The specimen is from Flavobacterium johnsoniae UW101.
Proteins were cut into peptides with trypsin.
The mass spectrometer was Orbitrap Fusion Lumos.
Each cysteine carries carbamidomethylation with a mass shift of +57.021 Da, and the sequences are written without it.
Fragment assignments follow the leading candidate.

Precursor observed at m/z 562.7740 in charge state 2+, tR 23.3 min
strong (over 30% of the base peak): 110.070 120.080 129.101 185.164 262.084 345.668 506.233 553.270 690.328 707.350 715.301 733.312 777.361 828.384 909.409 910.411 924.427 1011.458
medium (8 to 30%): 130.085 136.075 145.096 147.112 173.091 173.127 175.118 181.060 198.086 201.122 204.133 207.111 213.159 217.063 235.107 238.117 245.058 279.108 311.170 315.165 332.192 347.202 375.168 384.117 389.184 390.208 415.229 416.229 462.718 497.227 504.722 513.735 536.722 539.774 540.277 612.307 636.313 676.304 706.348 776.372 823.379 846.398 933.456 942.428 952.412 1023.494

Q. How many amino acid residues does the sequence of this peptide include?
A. Residue count: 9.

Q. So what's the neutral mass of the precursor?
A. Applying (m/z − 1.00728) × 2 yields 1123.533 Da.

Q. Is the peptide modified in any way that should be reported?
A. Negative.

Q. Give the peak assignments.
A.
175.118 y1 +R
390.208 y3 +NT
553.270 y4 +Y
690.328 y5 +H
345.668 y5++
777.361 y6 +S
389.184 y6++
924.427 y7 +F
462.718 y7++
1011.458 y8 +S
506.233 y8++
201.122 b2 +IS
497.227 y8-H2O++
173.127 a2
110.070 H immonium
120.080 F immonium
136.075 Y immonium

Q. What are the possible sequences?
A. ISFSHYNTR
Est. probability: 99%

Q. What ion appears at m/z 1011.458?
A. The m/z 1011.458 peak is y8, meaning the last 8 residues (SFSHYNTR), charge 1+.